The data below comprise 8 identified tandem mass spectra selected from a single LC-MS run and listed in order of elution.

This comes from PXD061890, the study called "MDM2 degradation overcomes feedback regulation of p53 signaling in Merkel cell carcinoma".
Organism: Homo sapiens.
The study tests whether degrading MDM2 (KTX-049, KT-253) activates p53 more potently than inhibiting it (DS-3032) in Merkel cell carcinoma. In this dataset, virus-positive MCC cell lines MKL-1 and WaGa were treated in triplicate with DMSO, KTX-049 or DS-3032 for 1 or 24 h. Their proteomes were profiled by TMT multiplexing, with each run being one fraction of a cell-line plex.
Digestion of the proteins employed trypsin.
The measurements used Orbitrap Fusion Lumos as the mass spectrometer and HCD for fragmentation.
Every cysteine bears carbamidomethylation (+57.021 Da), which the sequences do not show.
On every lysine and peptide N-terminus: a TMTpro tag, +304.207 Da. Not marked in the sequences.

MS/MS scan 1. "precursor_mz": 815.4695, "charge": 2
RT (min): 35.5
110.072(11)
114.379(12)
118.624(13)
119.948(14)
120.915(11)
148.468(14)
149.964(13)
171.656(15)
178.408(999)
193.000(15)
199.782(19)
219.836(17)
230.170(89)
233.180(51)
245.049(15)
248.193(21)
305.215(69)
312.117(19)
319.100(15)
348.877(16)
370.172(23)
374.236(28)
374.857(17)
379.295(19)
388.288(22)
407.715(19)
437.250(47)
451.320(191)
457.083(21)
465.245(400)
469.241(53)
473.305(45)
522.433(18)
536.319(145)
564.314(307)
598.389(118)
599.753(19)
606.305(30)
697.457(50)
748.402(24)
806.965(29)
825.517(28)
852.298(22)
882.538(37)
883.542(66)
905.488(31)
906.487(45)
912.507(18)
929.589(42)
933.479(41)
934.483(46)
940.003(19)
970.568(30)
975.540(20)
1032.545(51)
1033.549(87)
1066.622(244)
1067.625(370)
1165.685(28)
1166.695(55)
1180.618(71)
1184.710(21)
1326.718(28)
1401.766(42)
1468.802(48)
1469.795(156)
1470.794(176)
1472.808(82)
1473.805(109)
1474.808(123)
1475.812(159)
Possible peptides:
* CVPSGGAVFK: near certain
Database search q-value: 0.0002 | From protein: Cilia- and flagella-associated protein 298 (CFAP298, P57076) | Organism: Homo sapiens
Matched peaks:
451.320  y1
598.389  y2
697.457  y3
825.517  y5
882.538  y6
1066.622  y8
1165.685  y9
465.245  b1
564.314  b2
748.402  b4
933.479  b7
1032.545  b8
437.250  a1
536.319  a2
905.488  a7
370.172  internal-PSGGA
469.241  internal-PSGGAV
305.215  tag ion
934.483  b7 iso1

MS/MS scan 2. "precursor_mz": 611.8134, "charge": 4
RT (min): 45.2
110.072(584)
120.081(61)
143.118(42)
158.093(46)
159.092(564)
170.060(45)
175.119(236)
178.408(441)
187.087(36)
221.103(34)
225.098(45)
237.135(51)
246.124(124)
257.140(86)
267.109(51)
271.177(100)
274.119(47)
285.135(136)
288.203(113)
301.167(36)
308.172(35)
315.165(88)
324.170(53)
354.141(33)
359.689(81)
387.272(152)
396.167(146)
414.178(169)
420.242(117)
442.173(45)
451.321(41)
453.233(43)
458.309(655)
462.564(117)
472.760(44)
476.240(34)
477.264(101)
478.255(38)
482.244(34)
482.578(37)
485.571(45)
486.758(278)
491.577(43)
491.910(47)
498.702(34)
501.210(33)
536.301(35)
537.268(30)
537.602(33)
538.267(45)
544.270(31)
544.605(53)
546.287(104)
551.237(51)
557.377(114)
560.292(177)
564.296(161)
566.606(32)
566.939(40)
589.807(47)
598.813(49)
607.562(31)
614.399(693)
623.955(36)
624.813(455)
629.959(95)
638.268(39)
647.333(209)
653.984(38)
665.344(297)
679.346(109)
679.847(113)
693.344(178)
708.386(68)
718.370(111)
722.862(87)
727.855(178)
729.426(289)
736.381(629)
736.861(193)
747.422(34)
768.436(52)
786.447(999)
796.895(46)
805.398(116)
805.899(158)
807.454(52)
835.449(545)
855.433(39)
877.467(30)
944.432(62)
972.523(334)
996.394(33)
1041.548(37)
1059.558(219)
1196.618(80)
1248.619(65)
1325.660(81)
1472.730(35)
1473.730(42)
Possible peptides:
* DGSTAVHFEHSWGDGVAVLR: near certain
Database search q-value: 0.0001 | From protein: Carnitine O-palmitoyltransferase 2, mitochondrial (CPT2, P23786) | Organism: Homo sapiens
Matched peaks:
175.119  y1
288.203  y2
387.272  y3
458.309  y4
557.377  y5
614.399  y6
729.426  y7
786.447  y8
1059.558  y10
1196.618  y11
598.813  y11 2+
1325.660  y12
805.398  y14 2+
537.268  y14 3+
420.242  b1
477.264  b2
564.296  b3
665.344  b4
736.381  b5
835.449  b6
486.758  b7 2+
560.292  b8 2+
1248.619  b9
624.813  b9 2+
693.344  b10 2+
462.564  b10 3+
736.861  b11 2+
491.577  b11 3+
944.432  b15 2+
629.959  b15 3+
158.093  y1-NH3
271.177  y2-NH3
768.436  y8-H2O
478.255  y9-NH3 2+
1041.548  y10-H2O
589.807  y11-H2O 2+
546.287  b3-H2O
647.333  b4-H2O
718.370  b5-H2O
727.855  b11-H2O 2+
536.301  a3
708.386  a5
807.454  a6
607.562  precursor-NH3 4+
225.098  internal-HS
237.135  internal-VH
246.124  internal-SW-CO
257.140  internal-HF-CO
267.109  internal-EH
274.119  internal-SW
285.135  internal-HF
308.172  internal-AVH
354.141  internal-EHS
396.167  internal-HFE-H2O
414.178  internal-HFE
501.210  internal-FEHS
551.237  internal-HFEH
110.072  H immonium
120.081  F immonium
159.092  W immonium
491.910  b11 3+ iso1
537.602  y14 3+ iso1
805.899  y14 2+ iso1

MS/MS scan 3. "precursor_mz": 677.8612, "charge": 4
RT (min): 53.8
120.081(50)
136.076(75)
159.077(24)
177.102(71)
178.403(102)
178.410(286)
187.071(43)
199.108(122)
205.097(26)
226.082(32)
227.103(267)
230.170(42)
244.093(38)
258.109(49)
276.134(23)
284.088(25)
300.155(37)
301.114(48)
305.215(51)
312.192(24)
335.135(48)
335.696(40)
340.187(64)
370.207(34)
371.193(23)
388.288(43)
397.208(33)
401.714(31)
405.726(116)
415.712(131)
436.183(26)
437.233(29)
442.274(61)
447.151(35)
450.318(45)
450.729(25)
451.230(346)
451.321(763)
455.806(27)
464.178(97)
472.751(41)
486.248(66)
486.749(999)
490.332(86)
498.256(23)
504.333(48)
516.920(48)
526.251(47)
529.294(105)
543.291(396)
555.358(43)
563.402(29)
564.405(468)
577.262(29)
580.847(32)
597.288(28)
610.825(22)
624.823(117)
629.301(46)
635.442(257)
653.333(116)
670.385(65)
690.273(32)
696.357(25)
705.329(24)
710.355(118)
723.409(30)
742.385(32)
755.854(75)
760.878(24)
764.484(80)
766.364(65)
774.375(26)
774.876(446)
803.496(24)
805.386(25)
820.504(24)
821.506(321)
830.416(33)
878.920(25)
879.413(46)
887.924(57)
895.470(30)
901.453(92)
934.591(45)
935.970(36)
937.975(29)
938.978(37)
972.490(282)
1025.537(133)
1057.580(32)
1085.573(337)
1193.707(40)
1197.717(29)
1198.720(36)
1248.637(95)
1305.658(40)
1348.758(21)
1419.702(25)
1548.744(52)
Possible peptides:
* HIDCAAIYGNEPEIGEALK: near certain
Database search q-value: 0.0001 | From protein: Aldo-keto reductase family 1 member A1 (AKR1A1, P14550) | Organism: Homo sapiens
Matched peaks:
451.321  y1
564.405  y2
635.442  y3
764.484  y4
821.506  y5
934.591  y6
580.847  y8 2+
442.274  b1
555.358  b2
670.385  b3
335.696  b3 2+
830.416  b4
415.712  b4 2+
901.453  b5
451.230  b5 2+
972.490  b6
486.749  b6 2+
1085.573  b7
543.291  b7 2+
1248.637  b8
624.823  b8 2+
1305.658  b9
653.333  b9 2+
1419.702  b10
710.355  b10 2+
1548.744  b11
774.876  b11 2+
887.924  b13 2+
803.496  y5-H2O
766.364  b11-NH3 2+
878.920  b13-H2O 2+
879.413  b13-NH3 2+
1057.580  a7
159.077  internal-GE-CO
187.071  internal-GE
199.108  internal-EP-CO
226.082  internal-NE-H2O
227.103  internal-EP
244.093  internal-NE
258.109  internal-GEA
300.155  internal-EIG
301.114  internal-GNE
335.135  internal-YGN
340.187  internal-PEI
371.193  internal-IGEA
397.208  internal-PEIG
464.178  internal-YGNE
526.251  internal-PEIGE
597.288  internal-PEIGEA
136.076  Y immonium
305.215  tag ion

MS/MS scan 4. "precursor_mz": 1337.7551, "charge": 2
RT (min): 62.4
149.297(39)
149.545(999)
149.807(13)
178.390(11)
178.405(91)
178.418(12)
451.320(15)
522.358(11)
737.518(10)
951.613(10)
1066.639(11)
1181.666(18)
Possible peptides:
* KVDDDLGTIESLEEAK: very likely
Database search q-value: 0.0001 | From protein: Myosin-10 (MYH10, P35580) | Organism: Homo sapiens
Matched peaks:
451.320  y1
522.358  y2
737.518  b1
951.613  b3
1066.639  b4
1181.666  b5

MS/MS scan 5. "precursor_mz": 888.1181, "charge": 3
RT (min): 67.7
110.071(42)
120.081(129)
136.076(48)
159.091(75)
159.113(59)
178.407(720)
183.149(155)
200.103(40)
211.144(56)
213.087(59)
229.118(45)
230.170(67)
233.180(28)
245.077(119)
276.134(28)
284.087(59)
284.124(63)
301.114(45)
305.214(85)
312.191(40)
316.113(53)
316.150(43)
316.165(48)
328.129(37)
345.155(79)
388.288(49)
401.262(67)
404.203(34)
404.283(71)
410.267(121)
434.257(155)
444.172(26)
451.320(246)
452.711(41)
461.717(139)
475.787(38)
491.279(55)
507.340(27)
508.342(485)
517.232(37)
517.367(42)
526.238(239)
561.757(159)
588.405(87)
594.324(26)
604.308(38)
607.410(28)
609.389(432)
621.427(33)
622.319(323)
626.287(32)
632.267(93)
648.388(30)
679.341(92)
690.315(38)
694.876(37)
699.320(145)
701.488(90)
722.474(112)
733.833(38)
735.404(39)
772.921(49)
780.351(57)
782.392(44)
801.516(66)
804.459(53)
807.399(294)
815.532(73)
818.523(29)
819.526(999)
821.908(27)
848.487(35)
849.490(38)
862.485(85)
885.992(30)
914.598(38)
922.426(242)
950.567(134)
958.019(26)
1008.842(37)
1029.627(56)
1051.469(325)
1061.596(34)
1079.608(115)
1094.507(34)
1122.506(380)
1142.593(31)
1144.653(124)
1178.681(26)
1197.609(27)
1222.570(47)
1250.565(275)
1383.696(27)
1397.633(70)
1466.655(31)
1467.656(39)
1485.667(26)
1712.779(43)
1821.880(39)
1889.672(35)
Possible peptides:
* EGMGQDEAQFSVEMPLTGK: near certain
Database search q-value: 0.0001 | From protein: Splicing factor Cactin (CACTIN, Q8WUQ7) | Organism: Homo sapiens
Matched peaks:
451.320  y1
508.342  y2
609.389  y3
722.474  y4
819.526  y5
410.267  y5 2+
950.567  y6
475.787  y6 2+
1079.608  y7
1178.681  y8
434.257  b1
491.279  b2
622.319  b3
679.341  b4
807.399  b5
922.426  b6
1051.469  b7
1122.506  b8
1250.565  b9
1397.633  b10
1712.779  b13
801.516  y5-H2O
401.262  y5-H2O 2+
1061.596  y7-H2O
604.308  b3-H2O
1466.655  b11-H2O
594.324  a3
1094.507  a8
1222.570  a9
183.149  internal-PL-CO
200.103  internal-AQ
211.144  internal-PL
229.118  internal-VE
245.077  internal-DE
276.134  internal-QF
301.114  internal-GQD
312.191  internal-PLT
316.113  internal-DEA
316.150  internal-SVE
444.172  internal-QDEA
120.081  F immonium
305.214  tag ion
1467.656  b11-H2O iso1

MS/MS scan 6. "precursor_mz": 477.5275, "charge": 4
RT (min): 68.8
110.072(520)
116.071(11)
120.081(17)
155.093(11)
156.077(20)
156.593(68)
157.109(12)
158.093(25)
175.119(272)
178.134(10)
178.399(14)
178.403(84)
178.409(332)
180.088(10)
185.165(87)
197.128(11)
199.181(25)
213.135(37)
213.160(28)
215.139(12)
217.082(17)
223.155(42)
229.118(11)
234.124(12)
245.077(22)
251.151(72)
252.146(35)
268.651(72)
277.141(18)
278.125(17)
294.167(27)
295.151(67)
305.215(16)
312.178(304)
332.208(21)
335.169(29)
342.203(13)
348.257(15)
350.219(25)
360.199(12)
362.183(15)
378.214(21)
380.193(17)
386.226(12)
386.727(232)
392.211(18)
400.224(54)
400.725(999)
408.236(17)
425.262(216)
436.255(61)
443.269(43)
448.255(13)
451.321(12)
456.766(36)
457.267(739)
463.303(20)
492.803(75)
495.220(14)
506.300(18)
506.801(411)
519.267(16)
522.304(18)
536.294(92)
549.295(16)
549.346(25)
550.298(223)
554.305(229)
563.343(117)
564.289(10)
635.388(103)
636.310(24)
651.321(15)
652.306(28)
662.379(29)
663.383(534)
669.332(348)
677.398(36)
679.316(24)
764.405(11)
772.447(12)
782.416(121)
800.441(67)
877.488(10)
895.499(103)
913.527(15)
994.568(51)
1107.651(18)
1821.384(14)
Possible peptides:
* MNLHLVLIDELHR: near certain
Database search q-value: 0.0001 | From protein: Exocyst complex component 4 (EXOC4, Q96A65) | Organism: Homo sapiens
Matched peaks:
175.119  y1
312.178  y2
156.593  y2 2+
425.262  y3
213.135  y3 2+
554.305  y4
669.332  y5
335.169  y5 2+
782.416  y6
895.499  y7
448.255  y7 2+
994.568  y8
1107.651  y9
436.255  b1
550.298  b2
663.383  b3
800.441  b4
400.725  b4 2+
913.527  b5
457.267  b5 2+
506.801  b6 2+
563.343  b7 2+
677.398  b9 2+
157.109  y1-H2O
158.093  y1-NH3
294.167  y2-H2O
295.151  y2-NH3
408.236  y3-NH3
536.294  y4-H2O
268.651  y4-H2O 2+
651.321  y5-H2O
652.306  y5-NH3
764.405  y6-H2O
877.488  y7-H2O
392.211  b4-NH3 2+
522.304  a2
635.388  a3
772.447  a4
185.165  internal-LV-CO
213.160  internal-LV
217.082  internal-DE-CO
223.155  internal-LH-CO
229.118  internal-ID
245.077  internal-DE
251.151  internal-LH
342.203  internal-LID
350.219  internal-HLV
362.183  internal-ELH-H2O
380.193  internal-ELH
463.303  internal-LHLV
495.220  internal-DELH
110.072  H immonium
305.215  tag ion

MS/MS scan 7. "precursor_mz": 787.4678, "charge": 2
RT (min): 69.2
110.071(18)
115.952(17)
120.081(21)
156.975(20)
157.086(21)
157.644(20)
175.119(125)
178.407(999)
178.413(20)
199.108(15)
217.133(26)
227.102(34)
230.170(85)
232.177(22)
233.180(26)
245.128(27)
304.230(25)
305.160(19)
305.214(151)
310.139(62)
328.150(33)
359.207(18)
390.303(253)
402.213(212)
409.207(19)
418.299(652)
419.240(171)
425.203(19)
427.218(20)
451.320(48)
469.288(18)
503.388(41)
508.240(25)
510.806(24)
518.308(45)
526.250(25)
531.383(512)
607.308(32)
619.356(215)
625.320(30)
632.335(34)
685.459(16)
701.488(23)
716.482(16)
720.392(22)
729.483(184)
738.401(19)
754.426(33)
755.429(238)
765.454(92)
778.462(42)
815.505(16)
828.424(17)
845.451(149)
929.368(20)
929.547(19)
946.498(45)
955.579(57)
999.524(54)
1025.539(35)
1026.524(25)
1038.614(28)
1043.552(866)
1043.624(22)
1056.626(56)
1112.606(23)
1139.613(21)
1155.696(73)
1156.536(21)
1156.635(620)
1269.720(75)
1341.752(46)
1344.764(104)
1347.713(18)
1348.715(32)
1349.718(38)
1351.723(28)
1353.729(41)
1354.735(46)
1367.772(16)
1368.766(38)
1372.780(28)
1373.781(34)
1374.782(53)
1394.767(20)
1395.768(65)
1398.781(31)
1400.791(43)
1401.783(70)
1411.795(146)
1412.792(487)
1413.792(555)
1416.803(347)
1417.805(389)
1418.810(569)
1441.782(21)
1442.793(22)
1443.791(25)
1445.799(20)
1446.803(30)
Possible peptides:
* ILPTPETVPFR: near certain
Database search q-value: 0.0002 | From protein: Serine-protein kinase ATM (ATM, Q13315) | Organism: Homo sapiens
Matched peaks:
175.119  y1
419.240  y3
518.308  y4
619.356  y5
845.451  y7
946.498  y8
1043.552  y9
1156.635  y10
418.299  b1
531.383  b2
729.483  b4
955.579  b6
1056.626  b7
1155.696  b8
305.160  y2-NH3
402.213  y3-NH3
828.424  y7-NH3
1025.539  y9-H2O
1026.524  y9-NH3
1139.613  y10-NH3
1038.614  b7-H2O
390.303  a1
503.388  a2
701.488  a4
778.462  precursor-H2O 2+
199.108  internal-PT
217.133  internal-PF-CO
227.102  internal-PE
245.128  internal-PF
310.139  internal-TPE-H2O
328.150  internal-TPE
425.203  internal-PTPE
427.218  internal-PETV
526.250  internal-PTPET
625.320  internal-PTPETV
120.081  F immonium
305.214  tag ion

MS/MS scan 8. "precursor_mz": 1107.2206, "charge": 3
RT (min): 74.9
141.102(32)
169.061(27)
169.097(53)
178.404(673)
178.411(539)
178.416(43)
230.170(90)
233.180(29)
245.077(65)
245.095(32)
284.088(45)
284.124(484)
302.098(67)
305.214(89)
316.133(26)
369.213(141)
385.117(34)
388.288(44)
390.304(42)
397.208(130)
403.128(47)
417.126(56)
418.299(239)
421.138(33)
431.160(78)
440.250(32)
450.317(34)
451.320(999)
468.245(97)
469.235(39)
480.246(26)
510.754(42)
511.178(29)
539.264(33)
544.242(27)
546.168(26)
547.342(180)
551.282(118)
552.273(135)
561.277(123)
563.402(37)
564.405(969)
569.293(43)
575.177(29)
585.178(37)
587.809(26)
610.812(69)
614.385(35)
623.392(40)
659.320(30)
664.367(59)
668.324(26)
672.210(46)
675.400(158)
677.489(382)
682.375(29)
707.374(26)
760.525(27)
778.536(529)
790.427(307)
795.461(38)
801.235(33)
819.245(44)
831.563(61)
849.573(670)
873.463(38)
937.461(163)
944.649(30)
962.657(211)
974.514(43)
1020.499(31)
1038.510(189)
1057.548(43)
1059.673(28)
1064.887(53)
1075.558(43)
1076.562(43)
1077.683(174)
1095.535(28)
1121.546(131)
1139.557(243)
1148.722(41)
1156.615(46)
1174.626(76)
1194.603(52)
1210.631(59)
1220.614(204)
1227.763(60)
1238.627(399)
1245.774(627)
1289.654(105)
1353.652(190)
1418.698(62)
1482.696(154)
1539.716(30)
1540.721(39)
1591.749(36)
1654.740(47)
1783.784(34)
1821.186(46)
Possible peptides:
* LEQDM[Oxidation]TTVDEGDEGSM[Oxidation]PADIATLLK: near certain
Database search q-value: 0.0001 | From protein: SWI/SNF-related matrix-associated actin-dependent regulator of chromatin subfamily A containing DEAD/H box 1 (SMARCAD1, Q9H4L7) | Organism: Homo sapiens
Matched peaks:
451.320  y1
564.405  y2
677.489  y3
778.536  y4
849.573  y5
962.657  y6
1077.683  y7
1148.722  y8
1245.774  y9
623.392  y9 2+
418.299  b1
547.342  b2
675.400  b3
790.427  b4
937.461  b5
1038.510  b6
1139.557  b7
1238.627  b8
1353.652  b9
1482.696  b10
1539.716  b11
1654.740  b12
1783.784  b13
760.525  y4-H2O
831.563  y5-H2O
944.649  y6-H2O
1059.673  y7-H2O
1227.763  y9-H2O
614.385  y9-H2O 2+
873.463  b5-CH4SO
974.514  b6-CH4SO
1020.499  b6-H2O
1075.558  b7-CH4SO
1121.546  b7-H2O
1174.626  b8-CH4SO
1220.614  b8-H2O
1289.654  b9-CH4SO
1418.698  b10-CH4SO
390.304  a1
1210.631  a8
141.102  internal-PA-CO
169.097  internal-PA
245.077  internal-DE
245.095  internal-M[Oxidation]P
284.088  internal-DEG-H2O
284.124  internal-PAD
302.098  internal-DEG
316.133  internal-M[Oxidation]PA
397.208  internal-PADI
417.126  internal-DEGD
421.138  internal-EGSM[Oxidation]
431.160  internal-M[Oxidation]PAD
468.245  internal-PADIA
569.293  internal-PADIAT
305.214  tag ion
1076.562  b7-CH4SO iso1
1540.721  b11 iso1